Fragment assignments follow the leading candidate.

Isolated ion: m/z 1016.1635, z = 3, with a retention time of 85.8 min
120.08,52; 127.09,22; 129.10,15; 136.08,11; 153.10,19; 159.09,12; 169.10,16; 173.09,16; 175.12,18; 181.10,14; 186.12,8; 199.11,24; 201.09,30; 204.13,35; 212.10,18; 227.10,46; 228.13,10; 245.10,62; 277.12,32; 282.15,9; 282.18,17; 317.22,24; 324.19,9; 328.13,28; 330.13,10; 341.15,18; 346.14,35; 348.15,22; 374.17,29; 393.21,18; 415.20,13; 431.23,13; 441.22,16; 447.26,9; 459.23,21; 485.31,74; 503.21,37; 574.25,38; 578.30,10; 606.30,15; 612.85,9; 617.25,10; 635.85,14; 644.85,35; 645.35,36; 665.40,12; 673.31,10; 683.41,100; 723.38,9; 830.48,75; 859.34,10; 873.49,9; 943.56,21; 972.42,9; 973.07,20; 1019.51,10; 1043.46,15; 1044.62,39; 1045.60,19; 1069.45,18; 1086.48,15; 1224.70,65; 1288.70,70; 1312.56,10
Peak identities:
- 204.13: y2 +GK
- 317.22: y3 +L
- 485.31: y5 +PA
- 683.41: y7 +PT
- 830.48: y8 +F
- 943.56: y9 +I
- 1044.62: y10 +T
- 1288.70: y12 +PM(ox)
- 644.85: y12²⁺
- 201.09: b2 +AE
- 330.13: b3 +E
- 859.34: b8
- 972.42: b9 +L
- 1086.48: b10 +N
- 1312.56: b12 +PE
- 129.10: y1-H2O
- 186.12: y2-H2O
- 665.40: y7-H2O
- 1224.70: y12-CH4SO
- 612.85: y12-CH4SO²⁺
- 635.85: y12-H2O²⁺
- 1069.45: b10-NH3
- 1043.46: b19-H2O²⁺
- 173.09: a2
- 169.10: internal-PA
- 181.10: internal-PT-H2O
- 199.11: internal-PT
- 212.10: internal-NP
- 227.10: internal-PE
- 228.13: internal-LN
- 245.10: internal-PM(ox)
- 277.12: internal-EF
- 282.18: internal-PAL
- 328.13: internal-PM(ox)T-H2O
- 341.15: internal-NPE
- 346.14: internal-PM(ox)T
- 348.15: internal-FEA
- 374.17: internal-PEF
- 415.20: internal-AVPM(ox)
- 459.23: internal-PM(ox)TI
- 503.21: internal-PEFE
- 574.25: internal-PEFEA
- 606.30: internal-PM(ox)TIF
- 673.31: internal-PEFEAV
- 120.08: immonium F
- 645.35: y12²⁺+i
Top candidate: AEEEGDGK(carb)LNPEFEAVPM(ox)TIFPTPALGK - very likely
Molecular formula: C135H208N32O46S
Calculated monoisotopic mass: 3045.4641 Da
Precursor mass error: +1.5 ppm
Matched intensity: 85%
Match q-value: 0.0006
Source protein: Hsp16-like protein (PTSG_01546, F2U0N4)
Residues: 228-255
Residues whose order the peaks leave open: A1-E2, E4-K8, P11-E12, F13-V16, P17-M18, P22-T23, P24-A25, G27-K28

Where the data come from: Enzyme used for proteolysis: trypsin.